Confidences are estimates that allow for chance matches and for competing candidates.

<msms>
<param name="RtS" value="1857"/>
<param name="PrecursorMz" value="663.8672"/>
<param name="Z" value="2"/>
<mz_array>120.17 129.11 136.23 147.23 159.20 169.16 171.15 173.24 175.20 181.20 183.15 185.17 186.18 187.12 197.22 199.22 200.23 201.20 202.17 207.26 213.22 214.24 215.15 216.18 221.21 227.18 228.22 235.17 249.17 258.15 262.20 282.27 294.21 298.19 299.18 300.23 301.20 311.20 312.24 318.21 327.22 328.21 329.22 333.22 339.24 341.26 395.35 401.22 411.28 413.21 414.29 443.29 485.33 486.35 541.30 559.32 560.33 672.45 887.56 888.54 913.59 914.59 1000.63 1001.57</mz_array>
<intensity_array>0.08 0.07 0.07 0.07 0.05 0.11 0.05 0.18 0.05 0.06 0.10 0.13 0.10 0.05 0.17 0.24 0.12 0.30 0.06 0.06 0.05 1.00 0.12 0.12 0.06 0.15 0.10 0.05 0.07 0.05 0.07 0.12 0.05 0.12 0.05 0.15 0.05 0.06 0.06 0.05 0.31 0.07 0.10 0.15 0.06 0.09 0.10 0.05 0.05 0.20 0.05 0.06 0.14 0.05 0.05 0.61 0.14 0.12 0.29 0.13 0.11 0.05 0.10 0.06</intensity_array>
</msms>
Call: VNLISQLPEADK
Probability: 99%
Molecular formula: C58H99N15O20; Mass error: +0.6 ppm; Matched intensity: 43%; Bonds covered: 8 of 11; From protein: Eukaryotic translation initiation factor 4 gamma 2 (LOC411154, A0A7M7L7W3); Position in protein: 650-661; Protein's organism: Apis mellifera; Neutral mass: 1325.720 Da; Order not fixed by the main ion series: V1-N2, S5-Q6, P8-E9
Annotated peaks:
y1-H2O: 129.11
y1: 147.23
b2-NH3: 197.22
b2: 214.24
y2: 262.20
b3: 327.22
y3: 333.22
y5-H2O: 541.30
y5: 559.32
y5+i: 560.33
y6: 672.45
y8: 887.56
y8+i: 888.54
y9: 1000.63
y9+i: 1001.57

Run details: The biological source of the sample is Apis mellifera. The sample: material: hemocytes; extract: cell-surface tryptic shaving peptides. Digestion enzyme: trypsin. Fragmentation was carried out by HCD, with Orbitrap Exploris 240 as the instrument. Low-resolution MS/MS; allow 0.5 m/z on fragment masses.